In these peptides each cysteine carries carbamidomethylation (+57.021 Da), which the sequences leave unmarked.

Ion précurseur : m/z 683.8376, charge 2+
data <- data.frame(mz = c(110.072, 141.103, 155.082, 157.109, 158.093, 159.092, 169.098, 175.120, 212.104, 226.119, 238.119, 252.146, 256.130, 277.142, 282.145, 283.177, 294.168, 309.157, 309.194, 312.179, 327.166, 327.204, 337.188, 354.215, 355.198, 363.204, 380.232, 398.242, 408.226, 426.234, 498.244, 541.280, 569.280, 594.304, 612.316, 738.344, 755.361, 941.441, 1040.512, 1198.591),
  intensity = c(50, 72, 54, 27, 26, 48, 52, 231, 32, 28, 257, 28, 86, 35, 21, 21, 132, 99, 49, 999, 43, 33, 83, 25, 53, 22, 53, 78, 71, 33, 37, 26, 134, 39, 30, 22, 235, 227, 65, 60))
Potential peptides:
* APGTVWWAADHR (confidence 99%)
Error: +2.1 ppm; Intensity explained: 87%; Cleavages seen: 9 of 11; Protein's organism: Homo sapiens; Observed mass: 1365.661 Da
Fragment annotation: y1 175.120; y2 312.179; y4 498.244; y5 569.280; y6 755.361; y7 941.441; y8 1040.512; b2 169.098; b3 226.119; b4 327.166; b5 426.234; b6 612.316; y1-H2O 157.109; y1-NH3 158.093; y2-H2O 294.168; b4-H2O 309.157; b5-H2O 408.226; b6-H2O 594.304; a2 141.103; a5 398.242; int(PG) 155.082; int(PGT-H2O) 238.119; int(PGT) 256.130; int(PGTV) 355.198; int(PGTVW) 541.280; imm. H 110.072; imm. W 159.092

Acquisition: The sample under study is from Homo sapiens. The protease used was trypsin. Peptide fragmentation: HCD.